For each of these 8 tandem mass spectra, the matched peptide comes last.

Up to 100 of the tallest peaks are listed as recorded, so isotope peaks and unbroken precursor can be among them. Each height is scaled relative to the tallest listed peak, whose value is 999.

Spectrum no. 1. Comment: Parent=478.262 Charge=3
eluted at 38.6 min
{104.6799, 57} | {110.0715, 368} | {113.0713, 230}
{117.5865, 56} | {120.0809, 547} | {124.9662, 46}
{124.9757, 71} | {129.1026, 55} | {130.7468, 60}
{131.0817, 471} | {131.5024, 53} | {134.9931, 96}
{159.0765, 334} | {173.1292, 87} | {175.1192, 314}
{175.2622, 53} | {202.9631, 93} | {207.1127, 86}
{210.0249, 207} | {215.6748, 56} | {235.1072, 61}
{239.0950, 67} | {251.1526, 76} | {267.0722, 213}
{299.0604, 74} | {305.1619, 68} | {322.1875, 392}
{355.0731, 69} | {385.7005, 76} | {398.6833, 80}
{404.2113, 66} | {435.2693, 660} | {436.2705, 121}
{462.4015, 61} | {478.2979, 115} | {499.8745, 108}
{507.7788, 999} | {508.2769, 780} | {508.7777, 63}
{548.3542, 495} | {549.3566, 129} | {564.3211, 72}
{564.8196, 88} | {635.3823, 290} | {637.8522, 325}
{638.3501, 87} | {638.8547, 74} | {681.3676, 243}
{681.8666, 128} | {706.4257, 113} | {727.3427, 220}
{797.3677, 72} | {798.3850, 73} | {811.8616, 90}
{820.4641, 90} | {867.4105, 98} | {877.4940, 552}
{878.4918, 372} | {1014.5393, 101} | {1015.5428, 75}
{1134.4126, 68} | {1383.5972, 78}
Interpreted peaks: 175.12 y1+ +R, 322.19 y2+ +F, 435.27 y3+ +L, 548.35 y4+ +L, 635.38 y5+ +S, 706.43 y6+ +A, 820.46 y7+ +N, 877.49 y8+ +G, 1014.54 y9+ +H, 507.78 y9++, 564.32 y10++ +L, 637.85 y11++ +F, 681.37 y12++ +S, 159.08 b2+ +AS, 727.34 b7+, 798.39 b8+ +A, 305.16 y2-NH3+, 867.41 b9-H2O+, 131.08 a2+, 207.11 SF-CO internal, 235.11 SF internal, 110.07 imm(H), 120.08 imm(F), 436.27 y3+ 13C, 508.28 y9++ 13C, 508.78 y9++ 13C2, 549.36 y4+ 13C, 564.82 y10++ 13C, 638.35 y11++ 13C, 638.85 y11++ 13C2, 681.87 y12++ 13C, 878.49 y8+ 13C, 1015.54 y9+ 13C
Ranking:
  ASFLHGNASLLFR	99%
Modified residues: none
Monoisotopic mass: 1431.7623 Da
Observed mass: 1431.764 Da
Order taken from the database: none

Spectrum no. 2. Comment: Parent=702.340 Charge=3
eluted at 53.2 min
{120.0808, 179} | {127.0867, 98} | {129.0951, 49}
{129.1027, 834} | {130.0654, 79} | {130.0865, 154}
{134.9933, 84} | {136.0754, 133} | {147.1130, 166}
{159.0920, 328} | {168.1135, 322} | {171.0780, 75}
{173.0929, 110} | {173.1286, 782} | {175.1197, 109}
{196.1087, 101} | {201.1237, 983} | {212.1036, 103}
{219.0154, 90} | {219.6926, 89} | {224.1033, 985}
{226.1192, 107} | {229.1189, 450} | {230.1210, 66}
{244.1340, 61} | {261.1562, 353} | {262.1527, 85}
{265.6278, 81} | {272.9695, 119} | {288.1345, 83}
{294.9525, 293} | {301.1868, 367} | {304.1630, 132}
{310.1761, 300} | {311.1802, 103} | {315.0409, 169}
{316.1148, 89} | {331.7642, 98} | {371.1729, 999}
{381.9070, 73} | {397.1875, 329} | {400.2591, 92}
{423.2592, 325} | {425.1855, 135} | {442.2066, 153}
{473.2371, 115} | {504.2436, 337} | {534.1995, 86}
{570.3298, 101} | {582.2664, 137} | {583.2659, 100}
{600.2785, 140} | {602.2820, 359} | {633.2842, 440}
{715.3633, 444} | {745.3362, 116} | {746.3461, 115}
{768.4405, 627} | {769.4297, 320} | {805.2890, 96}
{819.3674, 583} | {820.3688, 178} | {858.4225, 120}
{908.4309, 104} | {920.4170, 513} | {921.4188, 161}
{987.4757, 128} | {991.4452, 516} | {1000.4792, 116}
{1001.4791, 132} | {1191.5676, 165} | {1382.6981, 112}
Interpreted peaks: 147.11 y1+ +K, 261.16 y2+ +N, 504.24 y4+ +NE, 633.28 y5+ +E, 819.37 y6+ +W, 920.42 y7+ +T, 991.45 y8+ +A, 1191.57 y10+ +SL, 858.42 b14++, 129.10 y1-H2O+, 130.09 y1-NH3+, 244.13 y2-NH3+, 745.34 y12-H2O++, 371.17 b6-NH3++, 229.12 a2+, 159.09 imm(W), 230.12 a2+ 13C, 820.37 y6+ 13C, 921.42 y7+ 13C
Ranking:
  [Acetyl]-VDGRKC[Carbamidomethyl]RSLATWENENK	90%
Modified residues: acetylation on the N-terminus and carbamidomethylation on C6
Monoisotopic mass: 2104.0120 Da
Observed mass: 2103.998 Da
Order taken from the database: V1-R7, S8-L9

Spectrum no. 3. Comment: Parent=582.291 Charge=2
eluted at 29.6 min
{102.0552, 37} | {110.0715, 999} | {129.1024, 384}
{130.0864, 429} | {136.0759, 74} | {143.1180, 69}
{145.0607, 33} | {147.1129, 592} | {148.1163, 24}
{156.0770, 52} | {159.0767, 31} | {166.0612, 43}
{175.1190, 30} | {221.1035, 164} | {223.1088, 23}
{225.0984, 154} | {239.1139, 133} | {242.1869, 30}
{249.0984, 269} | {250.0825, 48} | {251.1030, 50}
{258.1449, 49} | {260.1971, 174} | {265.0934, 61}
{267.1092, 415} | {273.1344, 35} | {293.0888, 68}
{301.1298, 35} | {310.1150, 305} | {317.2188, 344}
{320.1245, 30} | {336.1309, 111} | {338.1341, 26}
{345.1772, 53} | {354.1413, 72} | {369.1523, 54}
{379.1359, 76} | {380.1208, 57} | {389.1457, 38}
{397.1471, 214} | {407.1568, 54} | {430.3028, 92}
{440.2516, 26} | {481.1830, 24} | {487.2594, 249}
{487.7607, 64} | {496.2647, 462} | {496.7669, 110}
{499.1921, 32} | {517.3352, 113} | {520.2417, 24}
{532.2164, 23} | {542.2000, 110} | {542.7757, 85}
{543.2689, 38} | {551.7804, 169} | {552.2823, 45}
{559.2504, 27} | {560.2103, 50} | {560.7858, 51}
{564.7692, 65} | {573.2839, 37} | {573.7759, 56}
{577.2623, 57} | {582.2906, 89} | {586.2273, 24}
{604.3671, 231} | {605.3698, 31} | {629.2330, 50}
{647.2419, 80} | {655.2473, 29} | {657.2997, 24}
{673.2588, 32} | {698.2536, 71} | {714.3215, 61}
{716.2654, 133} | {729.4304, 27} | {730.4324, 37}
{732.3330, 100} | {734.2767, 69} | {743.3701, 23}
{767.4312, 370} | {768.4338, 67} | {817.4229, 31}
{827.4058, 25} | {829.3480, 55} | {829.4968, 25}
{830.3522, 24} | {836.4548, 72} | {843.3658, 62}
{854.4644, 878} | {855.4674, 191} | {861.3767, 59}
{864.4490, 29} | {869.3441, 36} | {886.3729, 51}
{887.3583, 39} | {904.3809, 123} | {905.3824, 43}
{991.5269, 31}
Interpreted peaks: 147.11 y1+ +K, 260.20 y2+ +L, 317.22 y3+ +G, 430.30 y4+ +L, 517.34 y5+ +S, 604.37 y6+ +S, 767.43 y7+ +Y, 854.46 y8+ +S, 991.53 y9+ +H, 496.26 y9++, 310.12 b2+ +[Carbamyl]-EH, 397.15 b3+ +S, 560.21 b4+ +Y, 647.24 b5+ +S, 734.28 b6+ +S, 904.38 b8+ +LG, 129.10 y1-H2O+, 130.09 y1-NH3+, 242.19 y2-H2O+, 836.45 y8-H2O+, 487.26 y9-H2O++, 379.14 b3-H2O+, 542.20 b4-H2O+, 629.23 b5-H2O+, 716.27 b6-H2O+, 829.35 b7-H2O+, 886.37 b8-H2O+, 145.06 a1+, 369.15 a3+, 532.22 a4+, 573.28 precursor-H2O++, 573.78 precursor-NH3++, 582.29 precursor++, 223.11 SY-CO internal, 225.10 HS internal, 251.10 SY internal, 258.14 SLG internal, 320.12 SYS-H2O internal, 338.13 SYS internal, 345.18 SSLG internal, 102.06 imm(E), 110.07 imm(H), 136.08 imm(Y), 148.12 y1+ 13C, 487.76 y9-H2O++ 13C, 496.77 y9++ 13C, 605.37 y6+ 13C, 768.43 y7+ 13C, 830.35 b7-H2O+ 13C, 855.47 y8+ 13C, 905.38 b8+ 13C
Ranking:
  [Carbamyl]-EHSYSSLGLK	99%
Modified residues: carbamylation on the N-terminus
Monoisotopic mass: 1162.5619 Da
Observed mass: 1162.567 Da
Order taken from the database: none

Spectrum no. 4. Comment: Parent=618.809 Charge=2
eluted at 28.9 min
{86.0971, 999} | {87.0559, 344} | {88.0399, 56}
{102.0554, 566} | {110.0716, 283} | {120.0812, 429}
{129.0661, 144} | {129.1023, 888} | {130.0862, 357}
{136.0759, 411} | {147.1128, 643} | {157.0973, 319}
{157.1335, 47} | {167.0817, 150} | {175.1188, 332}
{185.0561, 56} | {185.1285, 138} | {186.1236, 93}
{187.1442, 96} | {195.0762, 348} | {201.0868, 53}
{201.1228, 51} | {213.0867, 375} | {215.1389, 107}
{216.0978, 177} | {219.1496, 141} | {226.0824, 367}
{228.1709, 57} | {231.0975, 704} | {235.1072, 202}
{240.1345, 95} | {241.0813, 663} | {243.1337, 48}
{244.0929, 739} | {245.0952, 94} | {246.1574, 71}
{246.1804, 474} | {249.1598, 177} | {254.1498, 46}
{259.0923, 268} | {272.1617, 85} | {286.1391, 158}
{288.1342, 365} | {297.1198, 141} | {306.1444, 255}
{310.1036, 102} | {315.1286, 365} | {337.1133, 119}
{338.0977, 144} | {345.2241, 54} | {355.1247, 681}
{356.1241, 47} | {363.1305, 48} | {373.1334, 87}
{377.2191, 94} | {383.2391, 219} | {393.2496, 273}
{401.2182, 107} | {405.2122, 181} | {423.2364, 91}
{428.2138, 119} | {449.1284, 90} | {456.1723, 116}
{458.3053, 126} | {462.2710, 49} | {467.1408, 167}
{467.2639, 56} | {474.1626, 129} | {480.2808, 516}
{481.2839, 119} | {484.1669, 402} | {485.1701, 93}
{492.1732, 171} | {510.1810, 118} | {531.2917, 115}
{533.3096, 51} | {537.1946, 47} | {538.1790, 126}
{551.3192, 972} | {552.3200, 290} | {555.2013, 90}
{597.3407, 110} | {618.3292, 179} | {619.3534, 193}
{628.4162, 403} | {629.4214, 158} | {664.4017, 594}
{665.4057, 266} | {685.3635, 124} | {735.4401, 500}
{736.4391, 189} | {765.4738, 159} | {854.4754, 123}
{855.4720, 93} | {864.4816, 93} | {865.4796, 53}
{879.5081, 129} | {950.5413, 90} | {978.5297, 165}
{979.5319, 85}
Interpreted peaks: 147.11 y1+ +K, 246.18 y2+ +V, 393.25 y3+ +F, 480.28 y4+ +S, 551.32 y5+ +A, 664.40 y6+ +I, 735.44 y7+ +A, 864.48 y8+ +E, 978.53 y9+ +N, 259.09 b2+ +EE, 373.13 b3+ +N, 129.10 y1-H2O+, 130.09 y1-NH3+, 228.17 y2-H2O+, 462.27 y4-H2O+, 533.31 y5-H2O+, 241.08 b2-H2O+, 355.12 b3-H2O+, 484.17 b4-H2O+, 555.20 b5-H2O+, 102.06 a1+, 231.10 a2+, 157.13 AI-CO internal, 185.13 AI internal, 201.09 EA internal, 216.10 EN-CO internal, 226.08 EN-H2O internal, 235.11 SF internal, 244.09 EN internal, 254.15 IAS-H2O internal, 272.16 IAS internal, 288.13 ASF-H2O internal, 297.12 NEA-H2O internal, 306.14 ASF internal, 315.13 NEA internal, 405.21 ASFV internal, 428.21 NEAI internal, 86.10 imm(L/I), 87.06 imm(N), 120.08 imm(F), 245.10 EN internal 13C, 481.28 y4+ 13C, 485.17 b4-H2O+ 13C, 552.32 y5+ 13C, 665.41 y6+ 13C, 736.44 y7+ 13C, 865.48 y8+ 13C, 979.53 y9+ 13C
Ranking:
  EENEAIASFVK	99%
Modified residues: none
Monoisotopic mass: 1235.6034 Da
Observed mass: 1235.603 Da
Order taken from the database: none

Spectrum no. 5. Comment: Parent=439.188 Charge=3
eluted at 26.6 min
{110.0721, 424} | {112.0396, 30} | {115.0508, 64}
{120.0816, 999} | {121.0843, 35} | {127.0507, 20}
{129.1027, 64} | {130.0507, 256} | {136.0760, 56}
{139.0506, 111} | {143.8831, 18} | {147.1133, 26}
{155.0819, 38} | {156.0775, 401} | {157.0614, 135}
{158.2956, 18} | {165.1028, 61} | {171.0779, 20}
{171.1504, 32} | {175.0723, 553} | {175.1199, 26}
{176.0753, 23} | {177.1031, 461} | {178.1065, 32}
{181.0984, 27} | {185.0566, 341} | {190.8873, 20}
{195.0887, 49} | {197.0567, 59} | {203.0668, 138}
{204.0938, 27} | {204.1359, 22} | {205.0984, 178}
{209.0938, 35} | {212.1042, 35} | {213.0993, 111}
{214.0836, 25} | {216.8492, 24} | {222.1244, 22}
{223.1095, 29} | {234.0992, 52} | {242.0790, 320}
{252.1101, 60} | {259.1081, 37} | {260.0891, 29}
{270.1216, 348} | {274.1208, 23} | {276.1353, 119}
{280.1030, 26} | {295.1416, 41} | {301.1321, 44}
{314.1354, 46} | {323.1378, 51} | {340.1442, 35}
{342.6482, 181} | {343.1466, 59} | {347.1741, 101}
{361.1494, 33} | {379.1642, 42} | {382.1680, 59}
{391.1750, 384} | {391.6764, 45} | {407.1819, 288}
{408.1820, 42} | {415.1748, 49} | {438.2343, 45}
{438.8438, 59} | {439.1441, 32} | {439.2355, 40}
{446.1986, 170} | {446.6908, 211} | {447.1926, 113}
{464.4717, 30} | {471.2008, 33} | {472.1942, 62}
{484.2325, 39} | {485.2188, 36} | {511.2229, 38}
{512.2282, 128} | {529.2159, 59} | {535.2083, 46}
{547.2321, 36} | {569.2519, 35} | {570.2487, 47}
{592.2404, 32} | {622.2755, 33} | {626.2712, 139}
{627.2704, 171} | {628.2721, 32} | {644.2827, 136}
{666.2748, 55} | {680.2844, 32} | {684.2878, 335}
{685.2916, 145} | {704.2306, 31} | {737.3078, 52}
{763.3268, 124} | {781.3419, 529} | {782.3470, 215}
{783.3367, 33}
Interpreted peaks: 156.08 y1+ +H, 213.10 y2+ +G, 270.12 y3+ +G, 407.18 y4+ +H, 204.09 y4++, 570.25 y5+ +Y, 627.27 y6+ +G, 314.14 y6++, 684.29 y7+ +G, 342.65 y7++, 781.34 y8+ +P, 391.18 y8++, 203.07 b2+ +DS, 260.09 b3+ +G, 195.09 y2-H2O+, 252.11 y3-H2O+, 446.69 y9-NH3++, 185.06 b2-H2O+, 242.08 b3-H2O+, 175.07 a2+, 115.05 GG internal, 155.08 PG internal, 177.10 GF-CO internal, 205.10 GF internal, 212.10 PGG internal, 276.14 FQ internal, 301.13 YH internal, 415.17 GGYH internal, 512.23 PGGYH internal, 569.25 PGGYHG internal, 110.07 imm(H), 120.08 imm(F), 136.08 imm(Y), 121.08 imm(F) 13C, 176.08 a2+ 13C, 178.11 GF-CO internal 13C, 343.15 y7++ 13C, 391.68 y8++ 13C, 408.18 y4+ 13C, 447.19 y9-NH3++ 13C, 628.27 y6+ 13C, 685.29 y7+ 13C, 782.35 y8+ 13C
Ranking:
  DSGFQPGGYHGGH	99%
Modified residues: none
Monoisotopic mass: 1314.5378 Da
Observed mass: 1314.542 Da
Order taken from the database: D1-S2, F4-Q5

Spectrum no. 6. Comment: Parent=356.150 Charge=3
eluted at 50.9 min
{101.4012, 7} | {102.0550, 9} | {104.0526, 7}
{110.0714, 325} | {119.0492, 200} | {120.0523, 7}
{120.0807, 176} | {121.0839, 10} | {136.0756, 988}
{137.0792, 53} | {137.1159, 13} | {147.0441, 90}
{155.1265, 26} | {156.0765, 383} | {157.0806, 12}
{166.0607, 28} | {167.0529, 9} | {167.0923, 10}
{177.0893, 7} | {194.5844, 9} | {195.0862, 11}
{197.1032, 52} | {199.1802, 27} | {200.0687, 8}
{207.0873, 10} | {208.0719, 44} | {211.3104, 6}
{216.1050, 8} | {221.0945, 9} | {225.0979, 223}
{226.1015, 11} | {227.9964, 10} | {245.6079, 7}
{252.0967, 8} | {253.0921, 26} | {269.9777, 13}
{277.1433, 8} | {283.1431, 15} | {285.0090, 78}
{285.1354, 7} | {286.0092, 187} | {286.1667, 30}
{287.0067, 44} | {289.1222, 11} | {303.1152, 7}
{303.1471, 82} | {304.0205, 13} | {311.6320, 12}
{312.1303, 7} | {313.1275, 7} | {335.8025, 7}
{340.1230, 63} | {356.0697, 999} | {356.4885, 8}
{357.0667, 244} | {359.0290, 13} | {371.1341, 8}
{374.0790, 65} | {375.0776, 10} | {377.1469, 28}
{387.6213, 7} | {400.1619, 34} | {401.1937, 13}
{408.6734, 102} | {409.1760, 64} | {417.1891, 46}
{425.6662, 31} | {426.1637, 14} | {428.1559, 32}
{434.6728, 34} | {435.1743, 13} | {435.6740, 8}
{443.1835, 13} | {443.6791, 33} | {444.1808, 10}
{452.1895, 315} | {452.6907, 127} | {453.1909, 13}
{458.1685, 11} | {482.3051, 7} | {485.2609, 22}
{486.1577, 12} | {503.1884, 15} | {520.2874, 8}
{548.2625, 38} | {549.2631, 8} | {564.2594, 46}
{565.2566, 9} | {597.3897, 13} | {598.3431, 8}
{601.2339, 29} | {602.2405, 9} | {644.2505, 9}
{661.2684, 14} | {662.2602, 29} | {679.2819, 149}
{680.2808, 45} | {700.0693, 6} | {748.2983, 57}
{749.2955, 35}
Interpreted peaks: 156.08 y1+ +H, 303.15 y2+ +F, 417.19 y3+ +N, 564.26 y4+ +F, 679.28 y5+ +D, 408.67 y6++ +H, 452.19 y7++ +S, 194.58 b3++ +YSH, 503.19 b4+ +D, 252.10 b4++, 285.14 y2-H2O+, 400.16 y3-NH3+, 661.27 y5-H2O+, 662.26 y5-NH3+, 443.18 y7-H2O++, 443.68 y7-NH3++, 197.10 SH-CO internal, 207.09 SH-H2O internal, 225.10 SH internal, 253.09 HD internal, 340.12 SHD internal, 377.15 DFN internal, 110.07 imm(H), 120.08 imm(F), 136.08 imm(Y), 121.08 imm(F) 13C, 137.08 imm(Y) 13C, 157.08 y1+ 13C, 226.10 SH internal 13C, 409.18 y6++ 13C, 444.18 y7-NH3++ 13C, 452.69 y7++ 13C, 453.19 y7++ 13C2, 680.28 y5+ 13C
Ranking:
  YSHDFNFH	99%
Modified residues: none
Monoisotopic mass: 1065.4304 Da
Observed mass: 1065.428 Da
Order taken from the database: none

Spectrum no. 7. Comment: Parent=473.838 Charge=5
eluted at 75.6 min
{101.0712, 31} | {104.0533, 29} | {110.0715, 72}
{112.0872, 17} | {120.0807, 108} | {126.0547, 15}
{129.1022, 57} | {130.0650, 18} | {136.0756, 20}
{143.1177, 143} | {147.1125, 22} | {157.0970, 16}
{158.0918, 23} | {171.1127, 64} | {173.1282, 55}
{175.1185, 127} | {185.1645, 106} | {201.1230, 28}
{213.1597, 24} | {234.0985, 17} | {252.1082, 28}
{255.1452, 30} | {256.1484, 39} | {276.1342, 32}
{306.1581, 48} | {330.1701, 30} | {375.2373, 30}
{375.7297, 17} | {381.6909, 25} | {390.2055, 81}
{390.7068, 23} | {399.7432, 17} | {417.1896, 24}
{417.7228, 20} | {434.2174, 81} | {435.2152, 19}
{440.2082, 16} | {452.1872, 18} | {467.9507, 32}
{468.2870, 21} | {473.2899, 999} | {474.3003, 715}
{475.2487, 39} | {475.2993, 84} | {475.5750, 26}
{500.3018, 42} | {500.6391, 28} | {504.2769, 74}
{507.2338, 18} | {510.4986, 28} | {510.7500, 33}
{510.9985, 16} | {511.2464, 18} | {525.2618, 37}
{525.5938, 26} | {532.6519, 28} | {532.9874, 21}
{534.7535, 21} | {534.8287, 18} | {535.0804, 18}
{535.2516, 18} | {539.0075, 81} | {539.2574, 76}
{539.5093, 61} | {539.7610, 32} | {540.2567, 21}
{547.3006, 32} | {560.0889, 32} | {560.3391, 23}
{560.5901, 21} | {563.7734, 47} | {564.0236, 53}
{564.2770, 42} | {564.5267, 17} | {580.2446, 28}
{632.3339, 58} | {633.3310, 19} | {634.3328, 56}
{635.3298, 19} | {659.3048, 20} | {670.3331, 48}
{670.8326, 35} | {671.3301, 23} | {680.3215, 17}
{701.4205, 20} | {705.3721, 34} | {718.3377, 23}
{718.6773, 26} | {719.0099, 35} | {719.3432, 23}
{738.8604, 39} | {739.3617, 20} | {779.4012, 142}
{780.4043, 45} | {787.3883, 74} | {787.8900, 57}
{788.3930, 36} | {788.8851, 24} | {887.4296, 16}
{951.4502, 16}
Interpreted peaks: 175.12 y1+ +R, 306.16 y2+ +M, 434.22 y3+ +Q, 547.30 y4+ +L, 634.33 y5+ +S, 705.37 y6+ +A, 670.33 y11++, 738.86 y12++ +H, 787.39 y13++ +P, 525.26 y13+++, 951.45 y16++ +EAQ, 680.32 y17+++ +H, 718.34 y19+++ +GG, 213.16 b2+ +IV, 158.09 y1-NH3+, 417.19 y3-NH3+, 185.16 a2+, 252.11 GGH internal, 101.07 imm(Q), 104.05 imm(M), 110.07 imm(H), 112.09 imm(R-NH3), 136.08 imm(Y), 525.59 y13+++ 13C, 670.83 y11++ 13C, 671.33 y11++ 13C2, 718.68 y19+++ 13C, 719.01 y19+++ 13C2, 719.34 y19+++ 13C3, 739.36 y12++ 13C, 787.89 y13++ 13C, 788.39 y13++ 13C2
Ranking:
  IVGGHEAQPHSRPYMASLQMR	99%
Modified residues: none
Monoisotopic mass: 2364.1579 Da
Observed mass: 2364.154 Da
Order taken from the database: I1-V2, E6-Q8, S11-M15

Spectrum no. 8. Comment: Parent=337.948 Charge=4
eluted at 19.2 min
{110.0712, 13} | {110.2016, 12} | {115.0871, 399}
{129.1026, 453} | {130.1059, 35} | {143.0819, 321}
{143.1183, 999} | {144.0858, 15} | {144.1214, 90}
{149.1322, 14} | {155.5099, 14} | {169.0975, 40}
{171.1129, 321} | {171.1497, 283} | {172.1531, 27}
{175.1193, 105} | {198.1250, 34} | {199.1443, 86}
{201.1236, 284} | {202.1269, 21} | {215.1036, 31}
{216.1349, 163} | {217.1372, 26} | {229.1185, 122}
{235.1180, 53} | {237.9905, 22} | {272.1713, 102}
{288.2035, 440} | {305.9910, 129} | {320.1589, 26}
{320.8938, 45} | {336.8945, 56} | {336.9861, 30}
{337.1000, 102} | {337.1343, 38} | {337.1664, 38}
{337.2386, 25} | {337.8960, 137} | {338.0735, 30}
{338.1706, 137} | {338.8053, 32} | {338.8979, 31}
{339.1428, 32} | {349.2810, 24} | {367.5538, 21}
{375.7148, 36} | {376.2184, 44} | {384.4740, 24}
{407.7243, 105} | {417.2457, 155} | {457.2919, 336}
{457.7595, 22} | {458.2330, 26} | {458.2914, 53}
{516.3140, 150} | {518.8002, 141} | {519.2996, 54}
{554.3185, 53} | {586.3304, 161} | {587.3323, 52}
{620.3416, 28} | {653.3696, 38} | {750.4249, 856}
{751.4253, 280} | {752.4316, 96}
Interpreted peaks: 175.12 y1+ +R, 288.20 y2+ +I, 417.25 y3+ +E, 516.31 y4+ +V, 653.37 y5+ +H, 750.42 y6+ +P, 375.71 y6++, 518.80 y9++ +ASK, 554.32 y10++ +A, 171.11 b2+ +AV, 457.76 b10-H2O++, 143.12 a2+, 115.09 AA-CO internal, 143.08 AA internal, 198.13 SK-H2O internal, 201.12 VE-CO internal, 216.13 SK internal, 229.12 VE internal, 235.12 PH internal, 110.07 imm(H), 144.09 AA internal 13C, 144.12 a2+ 13C, 202.13 VE-CO internal 13C, 217.14 SK internal 13C, 519.30 y9++ 13C, 751.43 y6+ 13C, 752.43 y6+ 13C2
Ranking:
  AVAAASKPHVEIR	99%
Modified residues: none
Monoisotopic mass: 1347.7623 Da
Observed mass: 1347.763 Da
Order taken from the database: A1-V2, A5-K7

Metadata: Sample: Homo sapiens. Acquired with HCD fragmentation.